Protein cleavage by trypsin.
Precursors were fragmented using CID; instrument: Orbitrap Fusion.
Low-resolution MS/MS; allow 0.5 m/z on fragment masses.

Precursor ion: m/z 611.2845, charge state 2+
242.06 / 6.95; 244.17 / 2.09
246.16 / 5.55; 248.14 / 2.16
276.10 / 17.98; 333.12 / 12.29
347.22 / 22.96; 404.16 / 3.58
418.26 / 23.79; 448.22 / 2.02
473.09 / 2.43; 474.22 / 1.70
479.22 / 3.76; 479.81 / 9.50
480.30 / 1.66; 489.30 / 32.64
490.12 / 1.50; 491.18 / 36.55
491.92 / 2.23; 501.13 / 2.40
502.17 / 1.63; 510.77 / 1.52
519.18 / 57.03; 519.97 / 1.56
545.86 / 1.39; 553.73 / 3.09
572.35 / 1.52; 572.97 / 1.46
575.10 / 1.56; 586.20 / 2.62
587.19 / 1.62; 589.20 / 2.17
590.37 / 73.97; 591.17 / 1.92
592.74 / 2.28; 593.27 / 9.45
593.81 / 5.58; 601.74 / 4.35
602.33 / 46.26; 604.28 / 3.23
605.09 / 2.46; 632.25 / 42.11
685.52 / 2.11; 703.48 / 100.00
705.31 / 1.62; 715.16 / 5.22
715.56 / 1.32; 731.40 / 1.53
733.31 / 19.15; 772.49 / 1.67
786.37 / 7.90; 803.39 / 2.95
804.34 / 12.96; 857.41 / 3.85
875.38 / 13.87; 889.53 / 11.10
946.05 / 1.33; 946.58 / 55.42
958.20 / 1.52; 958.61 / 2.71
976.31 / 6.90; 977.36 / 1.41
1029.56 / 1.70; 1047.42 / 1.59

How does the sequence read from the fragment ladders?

Precursor m/z = 611.2845, charge = 2+, neutral mass = 1220.554 Da.

With water plus a proton (19.018) as the starting point, the y ladder from the C-terminus reads:
y2 246.16: +227.14 = a gap, perhaps A + R, or K/Q + V, or L/I + N
y3 347.22: +101.06 = T
y4 418.26: +71.04 = A
y5 489.30: +71.04 = A
y6 590.37: +101.07 = T
y7 703.48: +113.11 = L/I
y8 889.53: +186.05 = W
y9 946.58: +57.05 = G
Delta (MH+ - last y): 274.98 = a gap, perhaps C(+57.02) + D, or F + K/Q, or K/Q + M(+15.99)

b ladder, starting at 1.007 for a proton, read from the N-terminus:
b2 276.10: +275.09 = a gap, perhaps C(+57.02) + D, or F + K/Q, or K/Q + M(+15.99)
b3 333.12: +57.02 = G
b4 519.18: +186.06 = W
b5 632.25: +113.07 = L/I
b6 733.31: +101.06 = T
b7 804.34: +71.03 = A
b8 875.38: +71.04 = A
b9 976.31: +100.93 = T
b10 1047.42: +71.11 = A
End of the b ladder to MH+ - H2O: 156.13 = R

These steps get as far as [275.09]GWLTAATAR, leaving the gaps open. Any L could be I.

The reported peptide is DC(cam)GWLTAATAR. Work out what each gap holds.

DC(cam) accounts for the 275.09 gap (calc. 275.058).
The whole peptide comes to 1220.561 Da, against 1220.554 measured.

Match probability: 0.99
Peak annotations: y2 at 246.16 | y3 at 347.22 | y4 at 418.26 | y5 at 489.30 | y6 at 590.37 | y7 at 703.48 | y8 at 889.53 | y9 at 946.58 | y10++ at 553.73 | b2 at 276.10 | b3 at 333.12 | b4 at 519.18 | b5 at 632.25 | b6 at 733.31 | b7 at 804.34 | b8 at 875.38 | b9 at 976.31 | b10 at 1047.42 | y7-H2O at 685.52 | b4-H2O at 501.13 | b7-H2O at 786.37 | b8-H2O at 857.41 | a2 at 248.14 | a4 at 491.18 | a5 at 604.28 | precursor-H2O++ at 602.33 | y5 M+1 at 490.12 | b9 M+1 at 977.36